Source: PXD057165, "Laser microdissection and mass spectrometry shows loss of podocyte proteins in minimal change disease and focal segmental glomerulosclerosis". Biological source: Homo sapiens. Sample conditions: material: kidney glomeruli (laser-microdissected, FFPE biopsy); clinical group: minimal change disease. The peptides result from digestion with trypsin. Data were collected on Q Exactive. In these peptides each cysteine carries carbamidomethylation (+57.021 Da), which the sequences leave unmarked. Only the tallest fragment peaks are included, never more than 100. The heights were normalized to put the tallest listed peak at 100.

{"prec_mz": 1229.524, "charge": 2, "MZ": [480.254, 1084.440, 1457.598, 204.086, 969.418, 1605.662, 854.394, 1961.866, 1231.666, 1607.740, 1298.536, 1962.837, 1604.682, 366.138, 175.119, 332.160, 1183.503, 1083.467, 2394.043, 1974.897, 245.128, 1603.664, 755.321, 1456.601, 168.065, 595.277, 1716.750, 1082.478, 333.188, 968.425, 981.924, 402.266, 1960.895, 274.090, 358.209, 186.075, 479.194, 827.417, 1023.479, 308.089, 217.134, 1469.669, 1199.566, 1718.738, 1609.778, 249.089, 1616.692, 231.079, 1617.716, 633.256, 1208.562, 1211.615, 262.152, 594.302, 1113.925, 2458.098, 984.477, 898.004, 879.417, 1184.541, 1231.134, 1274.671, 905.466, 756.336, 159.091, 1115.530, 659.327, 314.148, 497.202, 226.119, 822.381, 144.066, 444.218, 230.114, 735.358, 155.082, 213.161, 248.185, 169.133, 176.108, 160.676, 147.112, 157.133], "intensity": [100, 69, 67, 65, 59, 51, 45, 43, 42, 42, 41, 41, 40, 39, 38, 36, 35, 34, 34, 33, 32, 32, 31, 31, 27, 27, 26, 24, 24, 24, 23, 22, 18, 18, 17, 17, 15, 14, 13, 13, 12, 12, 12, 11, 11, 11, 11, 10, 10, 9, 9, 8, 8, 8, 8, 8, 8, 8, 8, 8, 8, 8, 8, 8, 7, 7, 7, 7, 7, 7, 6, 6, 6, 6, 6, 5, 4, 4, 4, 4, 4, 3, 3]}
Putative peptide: FSTMPFMFCNINNVCN(+0.98)FASR - confident
Elemental formula: C107H156N28O31S4
Calculated monoisotopic mass: 2457.0374 Da
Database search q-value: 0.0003
Source protein: Collagen alpha-5(IV) chain (COL4A5, P29400)
Organism: Homo sapiens
Neutral mass: 2457.033 Da
Order not fixed by the main ion series: F1-M7, F8-I11
Assignments:
175.119,y1
262.152,y2
333.188,y3
480.254,y4
595.277,y5
755.321,y6
854.394,y7
968.425,y8
1082.478,y9
1616.692,y13
1604.682,b13
245.128,y2-NH3